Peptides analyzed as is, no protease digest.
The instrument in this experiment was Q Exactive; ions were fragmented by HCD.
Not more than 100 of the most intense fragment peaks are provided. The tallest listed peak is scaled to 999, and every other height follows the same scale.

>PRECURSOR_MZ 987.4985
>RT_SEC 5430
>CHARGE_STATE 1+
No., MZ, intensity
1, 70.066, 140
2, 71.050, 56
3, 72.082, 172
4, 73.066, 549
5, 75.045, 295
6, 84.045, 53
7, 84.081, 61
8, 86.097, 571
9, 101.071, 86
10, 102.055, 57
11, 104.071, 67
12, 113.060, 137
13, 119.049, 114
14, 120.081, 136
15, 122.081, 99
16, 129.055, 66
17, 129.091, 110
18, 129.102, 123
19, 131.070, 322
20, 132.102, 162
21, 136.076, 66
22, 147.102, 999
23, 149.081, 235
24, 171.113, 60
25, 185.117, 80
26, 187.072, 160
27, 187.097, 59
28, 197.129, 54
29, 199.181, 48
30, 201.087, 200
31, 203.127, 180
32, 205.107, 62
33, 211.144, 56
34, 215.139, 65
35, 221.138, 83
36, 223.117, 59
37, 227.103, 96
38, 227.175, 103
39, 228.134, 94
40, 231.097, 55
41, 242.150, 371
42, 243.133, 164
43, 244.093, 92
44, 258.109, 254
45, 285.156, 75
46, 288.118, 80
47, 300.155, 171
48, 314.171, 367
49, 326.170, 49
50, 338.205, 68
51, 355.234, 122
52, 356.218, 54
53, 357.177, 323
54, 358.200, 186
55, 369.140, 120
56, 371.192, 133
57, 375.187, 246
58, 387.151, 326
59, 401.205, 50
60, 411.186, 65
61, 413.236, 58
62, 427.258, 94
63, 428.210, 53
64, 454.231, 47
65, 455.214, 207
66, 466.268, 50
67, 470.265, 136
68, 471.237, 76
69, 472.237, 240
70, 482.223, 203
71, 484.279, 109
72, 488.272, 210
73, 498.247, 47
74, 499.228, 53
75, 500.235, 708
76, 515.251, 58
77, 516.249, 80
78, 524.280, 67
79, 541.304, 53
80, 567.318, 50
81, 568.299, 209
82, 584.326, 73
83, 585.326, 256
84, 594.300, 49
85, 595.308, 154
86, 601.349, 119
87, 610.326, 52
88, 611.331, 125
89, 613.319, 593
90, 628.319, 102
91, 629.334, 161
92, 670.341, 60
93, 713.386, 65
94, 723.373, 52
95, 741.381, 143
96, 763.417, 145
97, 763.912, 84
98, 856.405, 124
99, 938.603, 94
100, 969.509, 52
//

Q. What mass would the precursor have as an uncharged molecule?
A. 986.491 Da, obtained as 1 × (m/z − 1.00728).

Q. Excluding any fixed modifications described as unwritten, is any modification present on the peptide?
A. No modifications to list.

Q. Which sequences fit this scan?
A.
1. GEAELLQDL, 0.99

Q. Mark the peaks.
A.
84.045  immonium E-H2O
86.097  immonium L/I
101.071  immonium Q
102.055  immonium E
132.102  y1
187.072  b2
258.109  b3
314.171  int AEL
338.205  int ELL-H2O
355.234  int LLQ
356.218  int ELL
357.177  y3-H2O
369.140  b4-H2O
375.187  y3
387.151  b4
427.258  int AELL
470.265  y4-H2O
472.237  a5
482.223  b5-H2O
484.279  int ELLQ
488.272  y4
500.235  b5
584.326  y5-NH3
585.326  a6
595.308  b6-H2O
601.349  y5
613.319  b6
713.386  a7
723.373  b7-H2O
741.381  b7
856.405  b8

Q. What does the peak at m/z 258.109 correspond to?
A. The signal at m/z 258.109 is annotated b3: the first 3 residues (GEA), charge 1+.

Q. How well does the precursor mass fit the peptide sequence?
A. Compared with the calculated m/z (987.4993), the error amounts to -0.8 ppm.